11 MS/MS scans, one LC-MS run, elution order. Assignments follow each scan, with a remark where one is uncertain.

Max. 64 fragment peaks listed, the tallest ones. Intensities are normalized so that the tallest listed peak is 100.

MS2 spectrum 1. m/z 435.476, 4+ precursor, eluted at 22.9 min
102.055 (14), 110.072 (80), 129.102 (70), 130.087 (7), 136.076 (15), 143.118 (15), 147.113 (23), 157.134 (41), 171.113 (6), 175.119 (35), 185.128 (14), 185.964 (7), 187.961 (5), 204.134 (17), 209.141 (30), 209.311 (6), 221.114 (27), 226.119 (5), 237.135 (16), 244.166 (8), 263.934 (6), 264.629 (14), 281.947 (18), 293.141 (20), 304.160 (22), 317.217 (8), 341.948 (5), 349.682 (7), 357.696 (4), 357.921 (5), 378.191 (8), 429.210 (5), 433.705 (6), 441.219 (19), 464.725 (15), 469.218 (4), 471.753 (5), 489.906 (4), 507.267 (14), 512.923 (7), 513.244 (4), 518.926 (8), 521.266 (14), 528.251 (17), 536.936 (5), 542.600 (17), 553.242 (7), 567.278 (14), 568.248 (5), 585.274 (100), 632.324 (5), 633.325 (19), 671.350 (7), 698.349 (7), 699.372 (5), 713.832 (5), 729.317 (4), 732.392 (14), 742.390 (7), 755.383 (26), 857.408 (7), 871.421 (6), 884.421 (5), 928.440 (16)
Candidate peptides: unknown

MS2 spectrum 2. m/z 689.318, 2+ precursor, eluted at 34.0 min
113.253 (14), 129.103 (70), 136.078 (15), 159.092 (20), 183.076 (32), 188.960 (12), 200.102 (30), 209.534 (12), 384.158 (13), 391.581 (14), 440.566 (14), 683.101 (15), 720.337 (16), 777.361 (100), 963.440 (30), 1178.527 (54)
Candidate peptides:
#1 AQNTWGC[+57.0215]GNSLR[+14.0157]: 0.35
Assigned peaks:
- immonium W, 159.09
- b2-NH3, 183.08
- b2, 200.10
- y6, 720.34
- y7, 777.36
- y8, 963.44
- y10, 1178.53

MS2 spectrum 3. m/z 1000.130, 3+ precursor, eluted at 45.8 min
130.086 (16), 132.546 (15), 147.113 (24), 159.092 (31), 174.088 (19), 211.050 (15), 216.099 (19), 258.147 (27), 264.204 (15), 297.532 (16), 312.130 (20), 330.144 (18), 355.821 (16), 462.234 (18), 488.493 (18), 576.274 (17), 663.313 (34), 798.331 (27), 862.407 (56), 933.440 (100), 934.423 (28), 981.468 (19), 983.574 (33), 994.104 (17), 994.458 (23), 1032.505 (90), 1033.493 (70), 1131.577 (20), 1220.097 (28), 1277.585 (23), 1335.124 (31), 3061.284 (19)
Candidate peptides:
#1 NSQDDYDEERKTN[+0.9840]LSAVVAAQSNWEK: 0.25
#2 NSQDDYDEER[+0.9840]KTNLSAVVAAQSNWEK: 0.15
These differ only in where the modification sits.
Assigned peaks (best match):
- y1-NH3, 130.09
- y1, 147.11
- immonium W, 159.09
- a2, 174.09
- int SQ, 216.10
- y2-H2O, 258.15
- b3-H2O, 312.13
- b3, 330.14
- y3, 462.23
- y4, 576.27
- y5, 663.31
- y7, 862.41
- y8, 933.44
- parent-H2O+++, 994.10
- parent-NH3+++, 994.46
- y9, 1032.51
- y10, 1131.58
- y21++, 1220.10
- y22++, 1277.59
- y23++, 1335.12

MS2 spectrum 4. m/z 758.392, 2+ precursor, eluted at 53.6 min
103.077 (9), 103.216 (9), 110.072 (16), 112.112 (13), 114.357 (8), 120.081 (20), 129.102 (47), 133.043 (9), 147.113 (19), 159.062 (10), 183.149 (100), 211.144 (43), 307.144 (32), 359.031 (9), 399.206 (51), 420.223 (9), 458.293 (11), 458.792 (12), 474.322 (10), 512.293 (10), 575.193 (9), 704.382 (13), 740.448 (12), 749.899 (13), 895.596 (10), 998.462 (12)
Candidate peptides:
#1 [+26.0157]-ALMGLYHGQVLC[+57.0215]K: 0.90
Protein match: Trifunctional enzyme subunit alpha, mitochondrial (HADHA, P40939)
Protein's organism: Homo sapiens
Assigned peaks:
- immonium H, 110.07
- y1-H2O, 129.10
- immonium C(cam), 133.04
- y1, 147.11
- a2, 183.15
- b2, 211.14
- y2, 307.14
- b4, 399.21
- y3, 420.22
- b5, 512.29
- y6, 704.38

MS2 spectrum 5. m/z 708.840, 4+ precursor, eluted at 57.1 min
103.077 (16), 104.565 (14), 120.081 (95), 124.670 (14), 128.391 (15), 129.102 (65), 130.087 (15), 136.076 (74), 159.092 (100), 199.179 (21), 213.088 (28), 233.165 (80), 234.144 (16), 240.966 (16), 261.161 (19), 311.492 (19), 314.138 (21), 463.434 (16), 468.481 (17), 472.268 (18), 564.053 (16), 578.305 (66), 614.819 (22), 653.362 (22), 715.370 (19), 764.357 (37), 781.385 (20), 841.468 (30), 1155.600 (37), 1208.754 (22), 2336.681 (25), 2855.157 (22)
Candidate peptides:
#1 KPDQAIKGDQFVFYEDWGENMVSK at M+1: 0.90
Protein match: Acylamino-acid-releasing enzyme (APEH, P13798)
Protein's organism: Homo sapiens
Assigned peaks:
- immonium F, 120.08
- y1-H2O, 129.10
- y1-NH3, 130.09
- immonium Y, 136.08
- immonium W, 159.09
- int PD, 213.09
- y2, 234.14
- b7+++, 261.16
- y5, 578.31
- b11++, 614.82
- b6, 653.36
- y7, 764.36

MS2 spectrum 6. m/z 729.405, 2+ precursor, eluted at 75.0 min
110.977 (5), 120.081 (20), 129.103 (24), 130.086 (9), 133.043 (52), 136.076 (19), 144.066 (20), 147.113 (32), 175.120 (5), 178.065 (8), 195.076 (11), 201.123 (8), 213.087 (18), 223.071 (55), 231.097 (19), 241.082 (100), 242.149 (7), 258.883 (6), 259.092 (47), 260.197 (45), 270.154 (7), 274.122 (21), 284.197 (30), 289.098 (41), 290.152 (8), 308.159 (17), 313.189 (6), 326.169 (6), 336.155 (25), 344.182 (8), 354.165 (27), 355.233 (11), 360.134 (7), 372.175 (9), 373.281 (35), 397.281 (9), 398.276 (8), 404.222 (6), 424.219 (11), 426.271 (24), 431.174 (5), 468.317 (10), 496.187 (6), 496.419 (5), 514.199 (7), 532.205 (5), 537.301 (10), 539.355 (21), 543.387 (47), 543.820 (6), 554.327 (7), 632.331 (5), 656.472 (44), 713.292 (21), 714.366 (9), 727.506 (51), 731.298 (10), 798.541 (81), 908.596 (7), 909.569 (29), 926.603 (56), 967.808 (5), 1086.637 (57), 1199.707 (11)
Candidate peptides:
#1 [+42.0106]-ESLC[+57.0215]QAALGLILK: 0.85
Protein match: Methylcrotonoyl-CoA carboxylase subunit alpha, mitochondrial (MCCC1, Q96RQ3)
Protein's organism: Homo sapiens
Assigned peaks:
- y1-H2O, 129.10
- y1-NH3, 130.09
- immonium C(cam), 133.04
- a1, 144.07
- y1, 147.11
- int SL, 201.12
- a2, 231.10
- b2-H2O, 241.08
- int ALG, 242.15
- b2, 259.09
- y2, 260.20
- int LC[+57.0215], 274.12
- int LGL, 284.20
- int C[+57.0215]Q, 289.10
- int AALG, 313.19
- a3, 344.18
- b3-H2O, 354.17
- int ALGL, 355.23
- int C[+57.0215]QA, 360.13
- b3, 372.18
- y3, 373.28
- int LGLI, 397.28
- b4-H2O, 514.20
- b4, 532.21
- y5, 543.39
- y10++, 543.82
- y6, 656.47
- b6-H2O, 713.29
- y7, 727.51
- b6, 731.30
- y8, 798.54
- y9-NH3, 909.57
- y9, 926.60
- y10, 1086.64
- y11, 1199.71

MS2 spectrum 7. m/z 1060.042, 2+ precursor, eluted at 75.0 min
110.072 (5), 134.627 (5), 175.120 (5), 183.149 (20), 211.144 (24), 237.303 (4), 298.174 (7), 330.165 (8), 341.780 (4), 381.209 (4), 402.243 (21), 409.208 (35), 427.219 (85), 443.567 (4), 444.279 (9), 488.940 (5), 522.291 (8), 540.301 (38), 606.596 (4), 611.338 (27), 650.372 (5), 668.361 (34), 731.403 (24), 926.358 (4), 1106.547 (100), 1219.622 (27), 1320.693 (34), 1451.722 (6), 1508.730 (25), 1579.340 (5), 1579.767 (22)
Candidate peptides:
#1 [+26.0157]-ALSEIAGMTLPYDTLDQVR: 0.90
Protein match: NADH-ubiquinone oxidoreductase 75 kDa subunit, mitochondrial (NDUFS1, P28331)
Protein's organism: Homo sapiens
Assigned peaks:
- y1, 175.12
- a2, 183.15
- b2, 211.14
- b3, 298.17
- int LSE, 330.17
- y3, 402.24
- b4-H2O, 409.21
- b4, 427.22
- b5-H2O, 522.29
- b5, 540.30
- b6, 611.34
- b7, 668.36
- y6, 731.40
- y9, 1106.55
- y10, 1219.62
- y11, 1320.69
- y12, 1451.72
- y13, 1508.73
- y14, 1579.77

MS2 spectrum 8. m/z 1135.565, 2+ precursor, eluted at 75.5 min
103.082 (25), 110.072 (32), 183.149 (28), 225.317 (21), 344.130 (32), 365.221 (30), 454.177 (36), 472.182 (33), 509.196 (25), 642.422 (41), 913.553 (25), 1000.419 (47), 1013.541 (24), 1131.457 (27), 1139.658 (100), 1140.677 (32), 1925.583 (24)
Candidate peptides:
#1 C[+39.9949]LSQLYDHMPEGLTPLATLK: 0.40
Assigned peaks:
- immonium H, 110.07
- b3, 344.13
- b4-H2O, 454.18
- b4, 472.18
- y6, 642.42
- b8, 1000.42
- b9, 1131.46
- y11, 1139.66

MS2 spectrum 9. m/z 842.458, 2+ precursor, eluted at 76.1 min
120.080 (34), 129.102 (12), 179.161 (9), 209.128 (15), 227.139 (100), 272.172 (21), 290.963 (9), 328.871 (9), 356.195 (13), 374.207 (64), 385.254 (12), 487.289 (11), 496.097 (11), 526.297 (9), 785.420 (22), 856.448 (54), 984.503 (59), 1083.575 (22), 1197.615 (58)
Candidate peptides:
#1 [+42.0106]-LAFLNVQAAEEALPR: 0.85
Protein match: Glycerol-3-phosphate dehydrogenase, mitochondrial (GPD2, P43304)
Protein's organism: Homo sapiens
Assigned peaks:
- immonium F, 120.08
- b2-H2O, 209.13
- b2, 227.14
- y2, 272.17
- b3-H2O, 356.20
- b3, 374.21
- y3, 385.25
- b4, 487.29
- y7, 785.42
- y8, 856.45
- y9, 984.50
- y10, 1083.58
- y11, 1197.62

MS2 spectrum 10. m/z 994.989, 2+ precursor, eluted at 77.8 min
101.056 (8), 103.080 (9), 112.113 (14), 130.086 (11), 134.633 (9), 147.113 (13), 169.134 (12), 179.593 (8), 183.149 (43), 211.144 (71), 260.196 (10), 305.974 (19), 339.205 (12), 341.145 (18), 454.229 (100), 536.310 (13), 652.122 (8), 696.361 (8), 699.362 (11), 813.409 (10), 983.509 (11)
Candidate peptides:
#1 [+26.0157]-IAQDLEM[+15.9949]YGINYFEIK: 0.90
Protein match: Ezrin (EZR, P15311)
Protein's organism: Homo sapiens
Assigned peaks:
- a1, 112.11
- y1-NH3, 130.09
- y1, 147.11
- a2, 183.15
- b2, 211.14
- y2, 260.20
- b3, 339.21
- b4, 454.23
- y4, 536.31
- b6, 696.36
- y5, 699.36
- y6, 813.41
- y8, 983.51

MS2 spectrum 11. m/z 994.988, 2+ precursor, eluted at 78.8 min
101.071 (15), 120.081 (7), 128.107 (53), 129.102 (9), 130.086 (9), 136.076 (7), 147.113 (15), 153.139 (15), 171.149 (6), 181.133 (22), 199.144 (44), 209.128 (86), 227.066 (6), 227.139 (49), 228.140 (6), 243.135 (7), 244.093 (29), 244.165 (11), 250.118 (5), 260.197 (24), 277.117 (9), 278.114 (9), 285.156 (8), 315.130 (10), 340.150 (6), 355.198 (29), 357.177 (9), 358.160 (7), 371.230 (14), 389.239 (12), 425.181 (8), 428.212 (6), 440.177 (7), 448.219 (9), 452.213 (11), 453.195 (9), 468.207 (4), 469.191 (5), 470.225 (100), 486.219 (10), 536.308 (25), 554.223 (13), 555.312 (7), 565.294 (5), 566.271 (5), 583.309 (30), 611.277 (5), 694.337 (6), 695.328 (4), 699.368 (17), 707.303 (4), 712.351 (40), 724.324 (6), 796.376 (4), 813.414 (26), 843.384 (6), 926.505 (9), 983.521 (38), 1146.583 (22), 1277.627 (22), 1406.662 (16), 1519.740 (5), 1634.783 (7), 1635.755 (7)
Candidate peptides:
#1 [+42.0106]-IAQDLEMYGINYFEIK: 0.70
Assigned peaks:
- immonium Q, 101.07
- immonium F, 120.08
- a1, 128.11
- y1-H2O, 129.10
- y1-NH3, 130.09
- immonium Y, 136.08
- y1, 147.11
- a2, 199.14
- b2-H2O, 209.13
- b2, 227.14
- int LE, 243.14
- int QD, 244.09
- int NY-CO, 250.12
- y2, 260.20
- int FE, 277.12
- int NY, 278.11
- int GIN, 285.16
- int AQD, 315.13
- int DLE-H2O, 340.15
- b3, 355.20
- int QDL, 357.18
- int DLE, 358.16
- y3-H2O, 371.23
- y3, 389.24
- int NYF, 425.18
- int AQDL, 428.21
- int YGIN, 448.22
- b4-H2O, 452.21
- b4-NH3, 453.20
- b4, 470.23
- int QDLE, 486.22
- y4, 536.31
- int NYFE, 554.22
- a5, 555.31
- b5-H2O, 565.29
- b5, 583.31
- b6-H2O, 694.34
- b6-NH3, 695.33
- y5, 699.37
- b6, 712.35
- y6, 813.41
- b7, 843.38
- y7, 926.51
- y8, 983.52
- y9, 1146.58
- y10, 1277.63
- y11, 1406.66
- y12, 1519.74
- y13, 1634.78

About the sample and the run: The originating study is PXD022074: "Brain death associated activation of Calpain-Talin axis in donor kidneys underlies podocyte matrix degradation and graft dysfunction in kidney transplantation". Organism: Homo sapiens. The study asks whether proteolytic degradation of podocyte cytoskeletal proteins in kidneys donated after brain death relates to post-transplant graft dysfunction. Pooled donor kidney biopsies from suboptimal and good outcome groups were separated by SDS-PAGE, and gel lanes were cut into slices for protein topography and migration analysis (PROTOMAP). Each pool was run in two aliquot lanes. Conditions of this sample: run type: fraction series; material: kidney cortex biopsy, pooled; fraction: gel slice 10. Digestion: trypsin. Spectra from Q Exactive HF.